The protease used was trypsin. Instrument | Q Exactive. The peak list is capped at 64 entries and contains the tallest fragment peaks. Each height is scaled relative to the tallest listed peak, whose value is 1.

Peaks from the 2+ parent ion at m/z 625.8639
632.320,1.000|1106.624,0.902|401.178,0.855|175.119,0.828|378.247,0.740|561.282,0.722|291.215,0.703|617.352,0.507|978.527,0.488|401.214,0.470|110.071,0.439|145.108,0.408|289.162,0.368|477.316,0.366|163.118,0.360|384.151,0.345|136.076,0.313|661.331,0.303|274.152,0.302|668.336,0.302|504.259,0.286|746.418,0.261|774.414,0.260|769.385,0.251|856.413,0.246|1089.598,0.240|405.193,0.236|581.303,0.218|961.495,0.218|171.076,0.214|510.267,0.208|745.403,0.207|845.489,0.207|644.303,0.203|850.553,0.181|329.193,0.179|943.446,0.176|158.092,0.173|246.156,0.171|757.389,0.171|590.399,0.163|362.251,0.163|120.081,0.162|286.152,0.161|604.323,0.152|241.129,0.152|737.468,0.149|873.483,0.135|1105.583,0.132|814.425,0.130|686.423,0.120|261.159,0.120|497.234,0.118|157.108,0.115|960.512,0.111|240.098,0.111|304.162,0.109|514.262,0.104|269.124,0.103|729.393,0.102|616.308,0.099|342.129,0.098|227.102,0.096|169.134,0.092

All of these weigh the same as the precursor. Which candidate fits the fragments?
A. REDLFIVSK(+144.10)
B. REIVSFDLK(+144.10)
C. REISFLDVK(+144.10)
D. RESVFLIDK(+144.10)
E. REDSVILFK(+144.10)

Choice A, REDLFIVSK(+144.10). b and y ions matched to peaks: 13 for A, 3 for B, 4 for C, 4 for D and 5 for E.

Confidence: 0.99
Interpreted peaks: 401.178 is b3, 378.247 is y2, 291.215 is y1, 617.352 is parent-NH3 2+, 145.108 is tag ion, 477.316 is y3, 384.151 is b3-NH3, 661.331 is b5, 746.418 is a6, 774.414 is b6, 845.489 is a7, 644.303 is b5-NH3, 850.553 is y6, 757.389 is b6-NH3, 590.399 is y4, 120.081 is Imm-F, 286.152 is b2, 737.468 is y5, 873.483 is b7, 497.234 is b4-NH3, 960.512 is b8, 514.262 is b4, 269.124 is b2-NH3